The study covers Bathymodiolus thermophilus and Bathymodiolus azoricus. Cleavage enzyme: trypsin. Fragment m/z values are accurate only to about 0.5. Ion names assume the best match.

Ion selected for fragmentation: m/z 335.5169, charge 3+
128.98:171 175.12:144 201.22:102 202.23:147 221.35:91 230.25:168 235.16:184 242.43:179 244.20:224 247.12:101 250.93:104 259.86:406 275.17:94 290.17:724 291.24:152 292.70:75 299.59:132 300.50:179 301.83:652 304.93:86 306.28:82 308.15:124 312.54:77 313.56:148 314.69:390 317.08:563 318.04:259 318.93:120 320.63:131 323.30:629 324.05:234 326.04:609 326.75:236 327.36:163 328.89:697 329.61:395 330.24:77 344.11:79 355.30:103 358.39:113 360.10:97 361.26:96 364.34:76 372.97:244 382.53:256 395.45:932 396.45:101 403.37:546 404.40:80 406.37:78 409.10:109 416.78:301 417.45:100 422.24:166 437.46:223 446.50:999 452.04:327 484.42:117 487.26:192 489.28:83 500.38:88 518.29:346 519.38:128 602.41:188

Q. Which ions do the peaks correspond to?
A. 175.12: y1 +R | 290.17: y2 +D | 403.37: y3 +L | 518.29: y4 +D | 259.86: y4^2+ | 382.53: y7^2+ +SSA | 446.50: y8^2+ +K | 487.26: b5 | 244.20: b5^2+ | 602.41: b6 +D | 301.83: b6^2+ | 358.39: b7^2+ +L | 292.70: b6-H2O^2+ | 329.61: precursor-H2O^3+ | 404.40: y3 isotope | 519.38: y4 isotope

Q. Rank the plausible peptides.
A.
1. IKSSADLDR, probability 99%

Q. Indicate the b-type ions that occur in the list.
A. b5, b6 and b7.

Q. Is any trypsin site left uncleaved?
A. 1 left uncut: after K2.

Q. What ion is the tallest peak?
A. At m/z 446.50: y8^2+, corresponding to the last 8 residues (KSSADLDR), charge 2+.